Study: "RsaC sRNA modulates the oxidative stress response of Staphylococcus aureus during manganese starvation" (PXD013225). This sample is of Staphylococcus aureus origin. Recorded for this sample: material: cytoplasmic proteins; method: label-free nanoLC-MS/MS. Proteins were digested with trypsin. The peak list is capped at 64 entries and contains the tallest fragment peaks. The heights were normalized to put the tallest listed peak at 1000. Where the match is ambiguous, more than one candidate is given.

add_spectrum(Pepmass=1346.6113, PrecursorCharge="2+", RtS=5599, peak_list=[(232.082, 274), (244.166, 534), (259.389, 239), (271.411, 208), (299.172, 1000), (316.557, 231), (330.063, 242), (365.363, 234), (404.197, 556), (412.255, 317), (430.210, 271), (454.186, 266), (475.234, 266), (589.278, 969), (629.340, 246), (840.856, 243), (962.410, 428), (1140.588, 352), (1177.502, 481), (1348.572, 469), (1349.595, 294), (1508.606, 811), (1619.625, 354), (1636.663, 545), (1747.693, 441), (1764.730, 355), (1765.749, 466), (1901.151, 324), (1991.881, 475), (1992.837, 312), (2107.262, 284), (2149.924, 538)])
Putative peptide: LNALMGTGGLQQC[Carbamidomethyl]GNSQNC[Carbamidomethyl]VNAC[Carbamidomethyl]PK
Certainty: very strong, 99%
PTMs: carbamidomethylation on C13, carbamidomethylation on C19 and carbamidomethylation on C23 | Elemental formula: C106H178N36O38S4 | Calculated mass: 2691.1986 Da | Precursor mass error: +3.5 ppm | Share of listed intensity explained: 64% | Bond coverage: 13 of 24
Annotated peaks: 244.17 y(2) +PK, 404.20 y(3) +C[Carbamidomethyl], 475.23 y(4) +A, 589.28 y(5) +N, 962.41 y(8) +NC[Carbamidomethyl]V, 1177.50 y(10) +SQ, 1348.57 y(12) +GN, 1508.61 y(13) +C[Carbamidomethyl], 1636.66 y(14) +Q, 1764.73 y(15) +Q, 2149.92 y(20), 299.17 b(3) +LNA, 412.26 b(4) +L, 1619.63 y(14)-NH3, 1747.69 y(15)-NH3, 430.21 int NALM